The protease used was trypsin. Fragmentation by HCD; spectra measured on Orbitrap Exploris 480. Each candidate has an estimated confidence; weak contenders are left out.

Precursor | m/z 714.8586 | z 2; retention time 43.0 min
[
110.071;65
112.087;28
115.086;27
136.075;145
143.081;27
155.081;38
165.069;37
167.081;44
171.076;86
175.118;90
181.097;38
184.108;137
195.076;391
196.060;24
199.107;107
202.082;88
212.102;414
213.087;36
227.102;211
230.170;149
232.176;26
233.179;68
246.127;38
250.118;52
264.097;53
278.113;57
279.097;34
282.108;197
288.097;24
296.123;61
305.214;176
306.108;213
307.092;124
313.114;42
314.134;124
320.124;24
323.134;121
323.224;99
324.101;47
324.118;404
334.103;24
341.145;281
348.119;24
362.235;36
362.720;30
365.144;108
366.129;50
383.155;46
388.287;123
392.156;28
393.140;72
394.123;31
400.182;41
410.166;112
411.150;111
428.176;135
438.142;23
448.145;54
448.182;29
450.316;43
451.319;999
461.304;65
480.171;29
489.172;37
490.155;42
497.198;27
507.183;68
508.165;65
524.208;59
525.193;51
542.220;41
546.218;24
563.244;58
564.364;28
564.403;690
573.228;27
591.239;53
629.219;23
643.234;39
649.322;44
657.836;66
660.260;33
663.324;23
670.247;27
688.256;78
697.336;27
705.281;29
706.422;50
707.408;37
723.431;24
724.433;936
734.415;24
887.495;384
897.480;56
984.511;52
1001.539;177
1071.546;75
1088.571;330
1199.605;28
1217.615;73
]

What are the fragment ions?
{"Imm-Y": 136.075, "a2": 184.108, "b2-NH3": 195.076, "internal-PE-CO": 199.107, "internal-SN": 202.082, "b2": 212.102, "internal-PE": 227.102, "internal-NY-CO": 250.118, "internal-NY": 278.113, "internal-PES-H2O": 296.123, "whole tag": 305.214, "internal-PES": 314.134, "b3-H2O": 323.134, "internal-YC[Carbamidomethyl]": 324.101, "b3-NH3": 324.118, "b3": 341.145, "internal-SNY": 365.144, "a4": 400.182, "b4-H2O": 410.166, "b4-NH3": 411.150, "b4": 428.176, "internal-NYC[Carbamidomethyl]": 438.142, "y1": 451.319, "b5-H2O": 524.208, "b5-NH3": 525.193, "b5": 542.220, "y2": 564.403, "internal-PESNY": 591.239, "y8-NH3^2+": 649.322, "y8^2+": 657.836, "b6-NH3": 688.256, "b6": 705.281, "y3-H2O": 706.422, "y3-NH3": 707.408, "y3": 724.433, "y4": 887.495, "y5-NH3": 984.511, "y5": 1001.539, "y6-NH3": 1071.546, "y6": 1088.571, "y7-H2O": 1199.605, "y7": 1217.615}

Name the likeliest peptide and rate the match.
NPESNYC[Carbamidomethyl]LK[TMTpro] (confident, 99%)